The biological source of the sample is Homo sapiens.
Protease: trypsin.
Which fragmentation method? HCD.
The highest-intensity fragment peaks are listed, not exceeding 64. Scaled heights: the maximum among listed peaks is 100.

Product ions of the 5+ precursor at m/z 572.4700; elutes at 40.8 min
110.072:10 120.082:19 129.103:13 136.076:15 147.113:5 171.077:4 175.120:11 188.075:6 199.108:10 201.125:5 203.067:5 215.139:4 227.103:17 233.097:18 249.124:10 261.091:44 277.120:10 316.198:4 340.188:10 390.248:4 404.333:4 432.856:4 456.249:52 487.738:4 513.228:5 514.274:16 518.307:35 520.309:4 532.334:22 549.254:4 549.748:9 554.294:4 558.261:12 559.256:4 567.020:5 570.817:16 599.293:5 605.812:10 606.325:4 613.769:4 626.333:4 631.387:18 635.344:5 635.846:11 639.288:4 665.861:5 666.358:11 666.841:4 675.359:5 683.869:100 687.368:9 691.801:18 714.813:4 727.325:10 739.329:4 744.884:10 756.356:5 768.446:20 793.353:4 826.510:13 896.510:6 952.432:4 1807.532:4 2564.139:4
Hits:
1) MEVGPTM[Oxidation]VGDEQSDPELMQHLGASKR (90%)
PTMs: oxidation on M7; Molecular formula: C117H192N34O43S3; Precursor error: +3.2 ppm; Share of listed intensity explained: 56%; Bond coverage: 11 of 25; Source protein: GTP cyclohydrolase 1 feedback regulatory protein (GCHFR, P30047); Location: 12-37; Neutral mass: 2857.314 Da; Stretches of unproven order: M1-E2, V3-D14, G22-A23, S24-K25
Fragment ions: y12++ at 683.87, y12+++ at 456.25, b2 at 261.09, y5 at 518.31, y7 at 768.45, a2 at 233.10, y6 at 631.39, int PE at 227.10, y10++ at 570.82, y9++ at 514.27, y1 at 175.12, int PT at 199.11, immonium H at 110.07, int PEL at 340.19, y8 at 896.51, int SD at 203.07, y12-NH3++ at 675.36, y11++ at 635.34, y3 at 390.25, y11-H2O++ at 626.33, y6++ at 316.20